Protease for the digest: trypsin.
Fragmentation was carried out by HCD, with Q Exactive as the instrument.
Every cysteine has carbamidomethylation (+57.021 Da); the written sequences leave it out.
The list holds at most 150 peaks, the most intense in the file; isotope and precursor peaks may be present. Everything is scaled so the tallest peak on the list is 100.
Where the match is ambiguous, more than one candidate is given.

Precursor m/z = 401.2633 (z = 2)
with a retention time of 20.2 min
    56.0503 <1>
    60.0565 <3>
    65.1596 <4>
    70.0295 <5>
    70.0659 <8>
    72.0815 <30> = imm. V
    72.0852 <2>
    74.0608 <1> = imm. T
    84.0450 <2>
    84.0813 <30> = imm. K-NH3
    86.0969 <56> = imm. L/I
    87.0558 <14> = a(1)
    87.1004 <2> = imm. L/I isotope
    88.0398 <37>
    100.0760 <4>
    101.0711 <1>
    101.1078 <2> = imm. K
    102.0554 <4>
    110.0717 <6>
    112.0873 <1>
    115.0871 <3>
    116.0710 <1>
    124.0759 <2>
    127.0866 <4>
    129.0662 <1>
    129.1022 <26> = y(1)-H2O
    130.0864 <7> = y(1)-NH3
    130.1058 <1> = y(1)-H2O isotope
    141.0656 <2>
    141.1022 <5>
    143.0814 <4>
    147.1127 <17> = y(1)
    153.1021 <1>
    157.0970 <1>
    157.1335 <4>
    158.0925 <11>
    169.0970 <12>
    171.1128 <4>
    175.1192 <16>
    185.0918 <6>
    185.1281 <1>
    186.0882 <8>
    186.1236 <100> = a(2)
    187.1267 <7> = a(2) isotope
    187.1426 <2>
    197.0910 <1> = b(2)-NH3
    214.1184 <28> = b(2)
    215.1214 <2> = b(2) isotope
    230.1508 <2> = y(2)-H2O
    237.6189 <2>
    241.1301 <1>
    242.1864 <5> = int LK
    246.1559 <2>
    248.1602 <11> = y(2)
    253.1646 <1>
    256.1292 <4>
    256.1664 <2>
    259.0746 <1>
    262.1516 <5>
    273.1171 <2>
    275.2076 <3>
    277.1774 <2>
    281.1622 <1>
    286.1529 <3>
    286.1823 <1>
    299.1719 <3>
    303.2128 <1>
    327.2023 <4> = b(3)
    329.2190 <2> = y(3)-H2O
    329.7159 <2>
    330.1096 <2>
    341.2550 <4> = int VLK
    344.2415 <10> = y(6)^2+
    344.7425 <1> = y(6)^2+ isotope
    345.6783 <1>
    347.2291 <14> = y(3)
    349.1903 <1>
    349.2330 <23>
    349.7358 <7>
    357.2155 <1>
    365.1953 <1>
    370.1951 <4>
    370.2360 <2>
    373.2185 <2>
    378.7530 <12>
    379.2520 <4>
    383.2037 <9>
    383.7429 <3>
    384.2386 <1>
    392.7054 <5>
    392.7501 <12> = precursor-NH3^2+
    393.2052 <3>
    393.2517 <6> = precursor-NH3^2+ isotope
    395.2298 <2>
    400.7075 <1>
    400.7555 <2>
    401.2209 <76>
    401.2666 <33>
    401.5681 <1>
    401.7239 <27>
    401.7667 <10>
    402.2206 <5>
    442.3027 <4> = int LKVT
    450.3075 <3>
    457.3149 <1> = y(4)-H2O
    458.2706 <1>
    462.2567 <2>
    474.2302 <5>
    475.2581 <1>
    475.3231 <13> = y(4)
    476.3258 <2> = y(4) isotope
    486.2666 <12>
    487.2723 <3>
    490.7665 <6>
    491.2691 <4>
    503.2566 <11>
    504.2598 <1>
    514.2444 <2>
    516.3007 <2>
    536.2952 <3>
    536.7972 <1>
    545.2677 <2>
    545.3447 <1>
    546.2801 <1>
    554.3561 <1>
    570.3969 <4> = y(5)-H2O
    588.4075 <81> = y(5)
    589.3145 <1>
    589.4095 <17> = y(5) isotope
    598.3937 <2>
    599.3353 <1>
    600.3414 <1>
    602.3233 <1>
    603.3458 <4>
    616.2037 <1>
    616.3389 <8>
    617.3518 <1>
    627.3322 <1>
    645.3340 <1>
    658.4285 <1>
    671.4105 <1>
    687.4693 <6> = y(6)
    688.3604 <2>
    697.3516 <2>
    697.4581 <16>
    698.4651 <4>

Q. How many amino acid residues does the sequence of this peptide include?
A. 7 residues.

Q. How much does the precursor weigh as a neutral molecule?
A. It comes to 800.512 Da, via (m/z − 1.00728) × 2.

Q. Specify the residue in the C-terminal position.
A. That is lysine (K).

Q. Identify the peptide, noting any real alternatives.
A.
1) NVLKVTK [confident]

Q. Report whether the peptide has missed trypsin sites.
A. Total missed: 1 (after K4).

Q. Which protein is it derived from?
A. Small ribosomal subunit protein uS17 (RPS11, P62280), residues 141 to 147.

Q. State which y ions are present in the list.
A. y1, y2, y3, y4, y5 and y6.

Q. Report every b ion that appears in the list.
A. b2 and b3.